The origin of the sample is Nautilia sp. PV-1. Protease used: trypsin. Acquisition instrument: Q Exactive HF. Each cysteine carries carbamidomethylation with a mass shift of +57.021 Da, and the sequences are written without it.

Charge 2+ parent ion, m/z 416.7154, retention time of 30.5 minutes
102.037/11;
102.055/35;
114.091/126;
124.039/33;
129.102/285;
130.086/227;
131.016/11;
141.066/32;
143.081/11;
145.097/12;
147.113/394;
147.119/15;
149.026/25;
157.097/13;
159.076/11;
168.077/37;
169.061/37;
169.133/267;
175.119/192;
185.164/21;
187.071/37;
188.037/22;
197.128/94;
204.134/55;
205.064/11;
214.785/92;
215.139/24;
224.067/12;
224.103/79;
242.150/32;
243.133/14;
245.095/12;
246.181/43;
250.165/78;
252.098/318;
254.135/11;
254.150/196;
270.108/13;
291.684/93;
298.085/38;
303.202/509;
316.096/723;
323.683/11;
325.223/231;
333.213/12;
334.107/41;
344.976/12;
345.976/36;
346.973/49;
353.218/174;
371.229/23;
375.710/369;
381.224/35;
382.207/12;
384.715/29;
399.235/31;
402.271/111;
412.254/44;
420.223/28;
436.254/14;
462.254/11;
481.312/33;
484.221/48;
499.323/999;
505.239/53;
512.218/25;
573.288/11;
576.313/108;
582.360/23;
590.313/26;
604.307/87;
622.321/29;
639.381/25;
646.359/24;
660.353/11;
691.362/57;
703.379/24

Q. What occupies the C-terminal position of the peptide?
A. K = lysine.

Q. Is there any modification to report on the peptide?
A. Yes, the peptide bears oxidation on M3.

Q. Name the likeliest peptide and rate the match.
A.
#1 EGM(ox)PVGVK, near certain

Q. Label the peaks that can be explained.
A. 102.055 [a1], 129.102 [y1-H2O], 130.086 [y1-NH3], 147.113 [y1], 157.097 [VG internal], 159.076 [a2], 169.061 [b2-H2O], 169.133 [PV-CO internal], 187.071 [b2], 197.128 [PV internal], 205.064 [GM(ox) internal], 245.095 [M(ox)P internal], 246.181 [y2], 250.165 [y5 2+], 254.150 [PVG internal], 270.108 [b3-CH4SO], 291.684 [y6-CH4SO 2+], 303.202 [y3], 316.096 [b3-H2O], 323.683 [y6 2+], 334.107 [b3], 353.218 [PVGV internal], 384.715 [precursor-CH4SO 2+], 402.271 [y4], 499.323 [y5], 512.218 [b5-H2O], 582.360 [y6-CH4SO], 622.321 [b7-CH4SO], 639.381 [y7-CH4SO], 646.359 [y6], 703.379 [y7]

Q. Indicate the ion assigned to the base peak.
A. m/z 499.323 is labelled y5, which refers to the last 5 residues (PVGVK), charge 1+.

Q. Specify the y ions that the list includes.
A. y1, y2, y3, y4, y5, y6 and y7.

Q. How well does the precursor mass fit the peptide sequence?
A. The theoretical value, m/z 416.7153, yields a relative error of +0.2 ppm.

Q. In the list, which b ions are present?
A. b2 and b3.